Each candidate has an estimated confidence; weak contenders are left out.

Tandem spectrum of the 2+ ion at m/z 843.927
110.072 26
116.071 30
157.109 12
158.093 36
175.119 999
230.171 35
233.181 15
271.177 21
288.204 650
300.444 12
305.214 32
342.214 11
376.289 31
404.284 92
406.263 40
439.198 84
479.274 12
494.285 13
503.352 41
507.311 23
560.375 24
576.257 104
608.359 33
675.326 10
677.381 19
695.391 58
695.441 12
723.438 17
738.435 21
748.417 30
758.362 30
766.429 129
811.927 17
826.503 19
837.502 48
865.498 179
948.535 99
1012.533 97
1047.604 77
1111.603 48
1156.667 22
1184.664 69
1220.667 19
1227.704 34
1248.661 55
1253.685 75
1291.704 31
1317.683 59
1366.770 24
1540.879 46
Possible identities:
  (+304.21)-TTTSAVM(+15.99)VHC(+47.98)LR, probability 90%
Mods: a TMTpro tag on the N-terminus, oxidation on M7 and trioxidation on C10
Theoretical neutral mass: 1685.8401 Da
Intensity explained: 82%
Cleavages seen: 11 of 11
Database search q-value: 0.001
Source protein: Liver carboxylesterase 1 (CES1, P23141)
Protein positions: 276-287
Peak labels: 110.072 (immonium H), 157.109 (y1-H2O), 158.093 (y1-NH3), 175.119 (y1), 271.177 (y2-NH3), 288.204 (y2), 305.214 (tag ion), 406.263 (b1), 439.198 (y3), 507.311 (b2), 576.257 (y4), 608.359 (b3), 675.326 (y5), 677.381 (b4-H2O), 695.391 (b4), 738.435 (a5), 748.417 (b5-H2O), 758.362 (y6-CH4SO), 766.429 (b5), 811.927 (p-CH4SO^2), 837.502 (a6), 865.498 (b6), 948.535 (b7-CH4SO), 1012.533 (b7), 1047.604 (b8-CH4SO), 1111.603 (b8), 1184.664 (b9-CH4SO), 1220.667 (a9), 1248.661 (b9)

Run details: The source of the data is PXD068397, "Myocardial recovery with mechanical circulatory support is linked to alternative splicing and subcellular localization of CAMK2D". The sample originates from Homo sapiens. The enzyme used for digestion was trypsin. Data were collected on Q Exactive HF-X. Where isotope peaks gave a fragment's charge, it was converted to its singly charged m/z.